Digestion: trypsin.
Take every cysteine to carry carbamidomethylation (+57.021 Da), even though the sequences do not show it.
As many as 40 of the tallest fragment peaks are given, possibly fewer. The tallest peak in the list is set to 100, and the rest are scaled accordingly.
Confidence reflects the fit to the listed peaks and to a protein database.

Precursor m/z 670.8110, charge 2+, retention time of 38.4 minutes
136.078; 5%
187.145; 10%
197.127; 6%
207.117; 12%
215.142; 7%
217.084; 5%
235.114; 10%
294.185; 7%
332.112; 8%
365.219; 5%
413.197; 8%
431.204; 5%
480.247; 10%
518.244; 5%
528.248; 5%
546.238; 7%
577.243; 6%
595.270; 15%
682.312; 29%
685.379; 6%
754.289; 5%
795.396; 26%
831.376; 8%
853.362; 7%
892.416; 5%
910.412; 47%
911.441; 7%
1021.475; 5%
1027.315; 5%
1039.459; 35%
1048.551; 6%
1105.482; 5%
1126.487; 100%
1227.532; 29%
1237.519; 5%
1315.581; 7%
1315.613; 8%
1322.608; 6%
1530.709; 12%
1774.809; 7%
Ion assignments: y2 at 294.185; y3 at 365.219; y4 at 480.247; y5 at 595.270; y6 at 682.312; y7 at 795.396; y8 at 910.412; y9 at 1039.459; y10 at 1126.487; y11 at 1227.532; b2 at 215.142; b4 at 431.204; b5 at 546.238; y8-H2O at 892.416; y9-H2O at 1021.475; b2-H2O at 197.127; b4-H2O at 413.197; a2 at 187.145; a5 at 518.244; int(SE) at 217.084; int(SED) at 332.112
Proposed peptide: LTSEDLSDDAFK
Certainty: firm
Modified residues: none | Molecular formula: C57H89N13O24 | Calculated mass: 1339.6143 Da | Share of listed intensity explained: 74% | Bond coverage: 10 of 11 | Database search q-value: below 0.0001